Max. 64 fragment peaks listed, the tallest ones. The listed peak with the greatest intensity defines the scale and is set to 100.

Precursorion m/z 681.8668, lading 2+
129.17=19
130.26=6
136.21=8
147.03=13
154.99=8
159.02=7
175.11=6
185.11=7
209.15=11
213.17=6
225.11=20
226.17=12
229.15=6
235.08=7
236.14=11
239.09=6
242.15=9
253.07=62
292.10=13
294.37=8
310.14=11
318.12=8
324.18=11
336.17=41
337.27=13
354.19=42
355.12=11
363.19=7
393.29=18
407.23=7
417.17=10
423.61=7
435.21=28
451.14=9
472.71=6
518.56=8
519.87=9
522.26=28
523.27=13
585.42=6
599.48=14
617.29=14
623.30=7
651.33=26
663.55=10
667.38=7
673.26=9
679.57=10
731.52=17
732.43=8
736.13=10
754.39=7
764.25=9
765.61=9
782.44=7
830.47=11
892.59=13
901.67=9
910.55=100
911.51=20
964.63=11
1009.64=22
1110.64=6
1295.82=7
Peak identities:
y1-H2O: 129.17
y1: 147.03
a2: 225.11
b2-H2O: 235.08
y2-H2O: 242.15
b2: 253.07
b6²⁺: 324.18
b3-H2O: 336.17
b3: 354.19
b3+i: 355.12
y7²⁺: 407.23
b4-H2O: 435.21
a5: 522.26
y5: 617.29
y8-H2O: 892.59
y8: 910.55
y8+i: 911.51
y9: 1009.64
y10: 1110.64
Suggested sequence: DHTVPPVVEELK (99%)
Modifications: none; Molecular formula: C61H99N15O20; Precursor error: -0.0 ppm; Explained intensity: 52%; Backbone bonds with an ion: 7 of 11; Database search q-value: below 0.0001; Order not fixed by the main ion series: D1-H2, V8-L11

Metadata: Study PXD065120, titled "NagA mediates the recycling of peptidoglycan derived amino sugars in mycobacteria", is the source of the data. The sample was prepared from Mycolicibacterium smegmatis. The sample: material: whole cells; medium: Middlebrook 7H9; time: mid-exponential phase (OD600 0.8); genotype: wild type. Digestion protease: trypsin. Run on Orbitrap Fusion. Fragment m/z values are accurate only to about 0.5.